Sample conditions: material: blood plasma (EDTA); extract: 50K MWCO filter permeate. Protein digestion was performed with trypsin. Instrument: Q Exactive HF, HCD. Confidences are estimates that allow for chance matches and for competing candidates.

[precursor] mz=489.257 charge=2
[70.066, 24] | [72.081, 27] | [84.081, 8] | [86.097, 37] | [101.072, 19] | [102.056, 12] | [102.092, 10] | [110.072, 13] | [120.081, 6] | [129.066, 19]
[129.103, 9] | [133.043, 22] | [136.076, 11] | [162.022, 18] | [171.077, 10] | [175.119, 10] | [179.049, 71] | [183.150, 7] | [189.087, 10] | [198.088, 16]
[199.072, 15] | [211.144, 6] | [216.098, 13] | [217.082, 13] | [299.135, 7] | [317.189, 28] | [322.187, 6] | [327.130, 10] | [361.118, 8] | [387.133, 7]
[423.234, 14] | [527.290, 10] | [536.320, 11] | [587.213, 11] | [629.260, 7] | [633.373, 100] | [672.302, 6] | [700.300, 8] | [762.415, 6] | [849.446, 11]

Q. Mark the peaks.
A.
- y(1) +R, 175.119
- y(2) +F, 322.187
- y(3) +T, 423.234
- y(4) +L, 536.320
- y(5) +P, 633.373
- y(5)^2, 317.189
- y(6) +E, 762.415
- y(7) +S, 849.446
- b(2) +GA, 129.066
- b(3) +S, 216.098
- b(3)-18, 198.088
- b(4)-18, 327.130
- a(2), 101.072
- PL-28 internal, 183.150
- SE-28 internal, 189.087
- SE-18 internal, 199.072
- PL internal, 211.144
- SE internal, 217.082
- immonium P, 70.066
- immonium L/I, 86.097
- immonium E, 102.056
- immonium F, 120.081

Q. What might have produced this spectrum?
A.
1. GASEPLTFR 99%